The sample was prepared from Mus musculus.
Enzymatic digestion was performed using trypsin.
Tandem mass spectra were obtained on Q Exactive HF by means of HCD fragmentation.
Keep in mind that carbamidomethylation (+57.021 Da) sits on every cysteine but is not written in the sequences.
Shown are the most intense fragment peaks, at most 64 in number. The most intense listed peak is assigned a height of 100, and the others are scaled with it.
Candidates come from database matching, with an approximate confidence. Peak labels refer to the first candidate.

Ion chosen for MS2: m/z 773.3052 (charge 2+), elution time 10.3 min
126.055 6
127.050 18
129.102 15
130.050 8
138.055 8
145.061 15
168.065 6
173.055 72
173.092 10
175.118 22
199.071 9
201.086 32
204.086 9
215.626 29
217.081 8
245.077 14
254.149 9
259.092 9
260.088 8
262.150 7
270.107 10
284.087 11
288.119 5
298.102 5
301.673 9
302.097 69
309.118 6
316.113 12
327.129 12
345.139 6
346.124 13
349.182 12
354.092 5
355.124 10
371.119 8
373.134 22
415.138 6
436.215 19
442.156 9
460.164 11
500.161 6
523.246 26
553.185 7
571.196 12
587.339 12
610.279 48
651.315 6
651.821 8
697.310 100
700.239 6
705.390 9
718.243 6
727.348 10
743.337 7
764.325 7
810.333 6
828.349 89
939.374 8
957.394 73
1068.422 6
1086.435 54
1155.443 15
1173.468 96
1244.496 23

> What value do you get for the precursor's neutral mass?
First m/z − 1.00728, then × 2: 1544.596 Da.

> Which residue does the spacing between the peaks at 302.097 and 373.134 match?
gap=71.037; residue=alanine (A); residue mass=71.037

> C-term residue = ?
Arginine, R.

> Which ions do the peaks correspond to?
175.118 (y1); 262.150 (y2); 349.182 (y3); 436.215 (y4); 523.246 (y5); 610.279 (y6); 697.310 (y7); 828.349 (y8); 957.394 (y9); 1086.435 (y10); 1173.468 (y11); 1244.496 (y12); 173.055 (b2); 302.097 (b3); 373.134 (b4); 460.164 (b5); 718.243 (b7); 810.333 (y8-H2O); 939.374 (y9-H2O); 1068.422 (y10-H2O); 1155.443 (y11-H2O); 284.087 (b3-H2O); 355.124 (b4-H2O); 442.156 (b5-H2O); 571.196 (b6-H2O); 700.239 (b7-H2O); 145.061 (a2); 345.139 (a4); 173.092 (int(EA-CO)); 199.071 (int(SE-H2O)); 201.086 (int(EA)); 217.081 (int(SE)); 245.077 (int(DE)); 259.092 (int(EE)); 270.107 (int(EAS-H2O)); 288.119 (int(EAS)); 298.102 (int(DEA-H2O)); 316.113 (int(DEA)); 346.124 (int(SEE))

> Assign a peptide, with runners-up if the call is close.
{"GDEASEEMSSSSSSR": "99%"}